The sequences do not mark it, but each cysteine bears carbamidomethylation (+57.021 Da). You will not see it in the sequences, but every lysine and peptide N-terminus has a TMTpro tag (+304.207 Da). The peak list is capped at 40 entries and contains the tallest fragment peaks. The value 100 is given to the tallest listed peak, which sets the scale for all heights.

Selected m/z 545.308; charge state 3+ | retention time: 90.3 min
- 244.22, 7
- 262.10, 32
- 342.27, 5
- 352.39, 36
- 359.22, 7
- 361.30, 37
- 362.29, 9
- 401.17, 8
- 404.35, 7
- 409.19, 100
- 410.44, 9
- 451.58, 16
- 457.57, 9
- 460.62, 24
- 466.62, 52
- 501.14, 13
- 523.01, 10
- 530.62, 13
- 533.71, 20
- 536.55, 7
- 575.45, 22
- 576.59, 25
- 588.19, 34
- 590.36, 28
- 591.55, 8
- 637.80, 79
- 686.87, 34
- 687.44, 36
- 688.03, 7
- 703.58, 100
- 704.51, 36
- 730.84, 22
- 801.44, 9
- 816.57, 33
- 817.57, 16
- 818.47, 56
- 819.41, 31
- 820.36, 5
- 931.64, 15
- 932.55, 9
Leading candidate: VGELLDQDVVSR - 0.99
Mods: only the fixed ones | Chemical formula: C64[13C]7H121N17[15N]2O24 | Calculated monoisotopic mass: 1632.9007 Da | Matched intensity: 70% | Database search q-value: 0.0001 | Organism: Mus musculus | Precursor neutral mass: 1632.902 Da | Order not shown by the fragments: G2-E3
Annotated peaks:
- 244.22, 7 y2-H2O+
- 262.10, 32 y2+
- 342.27, 5 ?
- 352.39, 36 y6++
- 359.22, 7 ?
- 361.30, 37 y3+
- 362.29, 9 y3+ isotope
- 401.17, 8 ?
- 404.35, 7 b1+
- 409.19, 100 ?
- 410.44, 9 ?
- 451.58, 16 ?
- 457.57, 9 b6-H2O++ or y8-H2O++
- 460.62, 24 y4+
- 466.62, 52 y8++ or b6++
- 501.14, 13 ?
- 523.01, 10 y9++
- 530.62, 13 b7++
- 533.71, 20 ?
- 536.55, 7 ?
- 575.45, 22 y5+
- 576.59, 25 ?
- 588.19, 34 b8++
- 590.36, 28 b3+
- 591.55, 8 b3+ isotope
- 637.80, 79 b9++
- 686.87, 34 b10++
- 687.44, 36 ?
- 688.03, 7 ?
- 703.58, 100 b4+ or y6+
- 704.51, 36 ?
- 730.84, 22 b11++
- 801.44, 9 y7-NH3+
- 816.57, 33 b5+
- 817.57, 16 b5+ isotope
- 818.47, 56 y7+
- 819.41, 31 y7+ isotope
- 820.36, 5 ?
- 931.64, 15 b6+ or y8+
- 932.55, 9 ?

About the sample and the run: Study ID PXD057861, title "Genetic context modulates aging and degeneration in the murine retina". The sample analysed here came from Mus musculus. Sample conditions: material: retina; mixed conditions: nine mouse strains at 4, 12 and 18 months, both sexes, plus pooled carrier channel. The digestion used trypsin. The fragmentation method was CID, and the measurements were made on Orbitrap Eclipse. Expect fragment mass errors of up to 0.5 m/z.